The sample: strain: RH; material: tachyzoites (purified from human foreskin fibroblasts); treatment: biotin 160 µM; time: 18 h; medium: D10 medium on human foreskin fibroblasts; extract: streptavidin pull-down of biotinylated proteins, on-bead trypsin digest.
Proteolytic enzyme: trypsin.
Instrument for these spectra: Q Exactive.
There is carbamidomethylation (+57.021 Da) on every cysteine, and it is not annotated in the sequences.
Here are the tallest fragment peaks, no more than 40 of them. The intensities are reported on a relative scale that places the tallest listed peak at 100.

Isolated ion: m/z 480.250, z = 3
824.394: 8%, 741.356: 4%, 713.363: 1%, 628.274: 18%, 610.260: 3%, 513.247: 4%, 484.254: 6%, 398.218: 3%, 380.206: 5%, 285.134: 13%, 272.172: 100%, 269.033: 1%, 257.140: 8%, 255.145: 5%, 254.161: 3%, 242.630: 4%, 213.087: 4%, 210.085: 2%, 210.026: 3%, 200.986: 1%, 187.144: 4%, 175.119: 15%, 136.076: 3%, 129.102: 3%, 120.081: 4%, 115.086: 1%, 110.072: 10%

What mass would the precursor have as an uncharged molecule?
Subtract 1.00728 from the m/z and multiply the result by 3: 1437.728 Da.

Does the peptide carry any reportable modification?
No, none to report.

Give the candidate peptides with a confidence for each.
HFIDDITIPDPR
Estimated confidence: almost certain, 99%

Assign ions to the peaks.
110.07 immonium H; 120.08 immonium F; 175.12 y1; 213.09 internal-PD; 242.63 y4²⁺; 254.16 y2-H2O; 255.15 y2-NH3; 257.14 a2; 272.17 y2; 285.13 b2; 380.21 b3-H2O; 398.22 b3; 484.25 y4; 513.25 b4; 610.26 b5-H2O; 628.27 b5; 713.36 a6; 741.36 b6; 824.39 b7-H2O

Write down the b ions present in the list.
b2, b3, b4, b5 and b6.